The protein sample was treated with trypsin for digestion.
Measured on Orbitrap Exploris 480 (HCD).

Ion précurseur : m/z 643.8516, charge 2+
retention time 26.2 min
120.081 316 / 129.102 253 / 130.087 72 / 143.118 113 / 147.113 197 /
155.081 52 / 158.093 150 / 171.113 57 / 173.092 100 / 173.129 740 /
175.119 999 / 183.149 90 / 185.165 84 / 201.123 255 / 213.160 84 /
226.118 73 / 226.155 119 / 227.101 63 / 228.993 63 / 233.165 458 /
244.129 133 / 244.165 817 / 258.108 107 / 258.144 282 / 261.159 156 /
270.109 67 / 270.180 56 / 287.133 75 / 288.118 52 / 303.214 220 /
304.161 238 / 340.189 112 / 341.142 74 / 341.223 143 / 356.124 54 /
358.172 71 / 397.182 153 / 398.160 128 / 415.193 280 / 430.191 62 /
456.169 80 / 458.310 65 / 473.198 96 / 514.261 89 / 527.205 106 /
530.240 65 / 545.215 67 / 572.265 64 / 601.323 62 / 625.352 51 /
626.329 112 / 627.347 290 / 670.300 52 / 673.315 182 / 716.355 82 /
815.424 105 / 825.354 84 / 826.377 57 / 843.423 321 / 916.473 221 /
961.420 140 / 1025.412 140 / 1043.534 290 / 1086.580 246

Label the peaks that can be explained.
y1 at 147.113, y2 at 244.165, y5 at 601.323, y6 at 716.355, y7 at 815.424, y8 at 916.473, y10 at 1086.580, b2 at 201.123, b3 at 258.144, b10 at 1043.534, y1-H2O at 129.102, y1-NH3 at 130.087, y2-H2O at 226.155, a2 at 173.129, int(DNK) at 358.172, int(TVDN) at 430.191, int(DNKD) at 473.198

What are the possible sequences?
1. SIGLTVDNKDPK | 99%